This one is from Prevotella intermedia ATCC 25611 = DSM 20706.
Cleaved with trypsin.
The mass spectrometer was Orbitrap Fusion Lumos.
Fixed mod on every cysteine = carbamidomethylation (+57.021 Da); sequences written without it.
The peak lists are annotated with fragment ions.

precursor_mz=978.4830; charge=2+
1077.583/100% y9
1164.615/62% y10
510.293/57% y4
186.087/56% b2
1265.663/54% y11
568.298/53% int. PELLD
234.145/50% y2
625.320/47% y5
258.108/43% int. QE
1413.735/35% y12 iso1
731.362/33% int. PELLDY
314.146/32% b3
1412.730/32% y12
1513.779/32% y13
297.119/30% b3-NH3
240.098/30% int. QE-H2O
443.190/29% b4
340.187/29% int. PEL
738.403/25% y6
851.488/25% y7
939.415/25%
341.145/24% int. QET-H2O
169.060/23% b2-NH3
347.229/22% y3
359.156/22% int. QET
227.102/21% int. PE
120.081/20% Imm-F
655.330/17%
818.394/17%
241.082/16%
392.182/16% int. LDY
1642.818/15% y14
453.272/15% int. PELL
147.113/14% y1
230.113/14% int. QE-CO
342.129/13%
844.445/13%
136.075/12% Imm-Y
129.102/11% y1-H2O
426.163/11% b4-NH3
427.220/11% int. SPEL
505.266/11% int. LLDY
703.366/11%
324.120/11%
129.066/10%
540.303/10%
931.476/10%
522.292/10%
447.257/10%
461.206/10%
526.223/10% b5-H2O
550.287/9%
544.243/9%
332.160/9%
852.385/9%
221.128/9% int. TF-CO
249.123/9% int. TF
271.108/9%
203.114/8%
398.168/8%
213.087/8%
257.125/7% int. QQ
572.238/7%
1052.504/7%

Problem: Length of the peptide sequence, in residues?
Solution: The peptide has 17 residues.

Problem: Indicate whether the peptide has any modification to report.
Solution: Nope.

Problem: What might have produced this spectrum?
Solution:
  GQQETFTSPELLDYISK [99%]

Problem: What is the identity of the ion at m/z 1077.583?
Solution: For m/z 1077.583, the assignment is y9: the last 9 residues (PELLDYISK), charge 1+.

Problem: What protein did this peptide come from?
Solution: Membrane protein (CTM58_03370, A0A1P8JKY2), residues 291 to 307 (not unique: other genes encoding it, 11).

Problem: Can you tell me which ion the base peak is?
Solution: Ion y9 is the peak at m/z 1077.583: the last 9 residues (PELLDYISK), charge 1+.

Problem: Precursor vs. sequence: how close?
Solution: The error is -0.5 ppm relative to the theoretical m/z of 978.4835.